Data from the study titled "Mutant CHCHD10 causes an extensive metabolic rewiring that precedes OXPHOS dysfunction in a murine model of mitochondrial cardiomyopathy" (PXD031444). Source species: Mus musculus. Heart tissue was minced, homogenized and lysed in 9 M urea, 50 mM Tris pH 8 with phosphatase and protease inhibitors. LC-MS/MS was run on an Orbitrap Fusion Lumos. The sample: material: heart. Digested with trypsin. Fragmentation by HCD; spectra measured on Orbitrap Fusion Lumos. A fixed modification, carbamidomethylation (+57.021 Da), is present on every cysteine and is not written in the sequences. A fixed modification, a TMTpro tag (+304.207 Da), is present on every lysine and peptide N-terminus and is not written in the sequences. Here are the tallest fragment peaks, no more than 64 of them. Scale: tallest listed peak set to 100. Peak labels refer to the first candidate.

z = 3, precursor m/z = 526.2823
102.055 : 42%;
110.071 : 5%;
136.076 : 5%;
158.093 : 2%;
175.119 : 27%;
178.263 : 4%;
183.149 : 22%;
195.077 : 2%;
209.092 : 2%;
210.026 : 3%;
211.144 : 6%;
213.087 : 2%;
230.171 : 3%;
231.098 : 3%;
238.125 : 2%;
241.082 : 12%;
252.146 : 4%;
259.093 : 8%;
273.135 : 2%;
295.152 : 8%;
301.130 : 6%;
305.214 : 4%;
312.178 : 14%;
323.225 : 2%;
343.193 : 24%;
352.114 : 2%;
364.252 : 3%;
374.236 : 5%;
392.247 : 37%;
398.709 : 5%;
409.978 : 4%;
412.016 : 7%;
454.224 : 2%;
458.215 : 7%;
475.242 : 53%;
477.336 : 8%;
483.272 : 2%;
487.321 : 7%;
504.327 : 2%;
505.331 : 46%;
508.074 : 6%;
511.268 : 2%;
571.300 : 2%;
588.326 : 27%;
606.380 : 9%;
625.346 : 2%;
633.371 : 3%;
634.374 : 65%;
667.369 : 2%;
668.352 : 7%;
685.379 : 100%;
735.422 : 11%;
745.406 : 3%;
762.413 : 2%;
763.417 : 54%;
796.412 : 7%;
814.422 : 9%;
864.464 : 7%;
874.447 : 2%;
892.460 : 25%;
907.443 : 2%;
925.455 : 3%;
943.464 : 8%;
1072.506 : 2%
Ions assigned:
175.119	y1 +R
312.178	y2 +H
475.242	y3 +Y
238.125	y3++
588.326	y4 +I
685.379	y5 +P
343.193	y5++
814.422	y6 +E
943.464	y7 +E
1072.506	y8 +E
392.247	b1 +S
505.331	b2 +L
634.374	b3 +E
763.417	b4 +E
892.460	b5 +E
158.093	y1-NH3
295.152	y2-NH3
458.215	y3-NH3
571.300	y4-NH3
668.352	y5-NH3
796.412	y6-H2O
398.709	y6-H2O++
925.455	y7-H2O
487.321	b2-H2O
745.406	b4-H2O
874.447	b5-H2O
364.252	a1
477.336	a2
606.380	a3
735.422	a4
864.464	a5
183.149	PI-CO internal
211.144	PI internal
231.098	EE-CO internal
241.082	EE-H2O internal
259.093	EE internal
273.135	YH-CO internal
301.130	YH internal
511.268	PIYH internal
102.055	imm. E
110.071	imm. H
136.076	imm. Y
305.214	intact tag
Candidates, best first:
* SLEEEPIYHR [secure, 99%]
Elemental formula: C64[13C]7H110N16[15N]2O22; Mass error: +2.1 ppm; Cleavages seen: 9 of 9; From protein: Protein phosphatase 1 regulatory subunit 12B (Ppp1r12b, Q8BG95); Residues: 705-714; Taxon: Mus musculus; Neutral mass: 1575.825 Da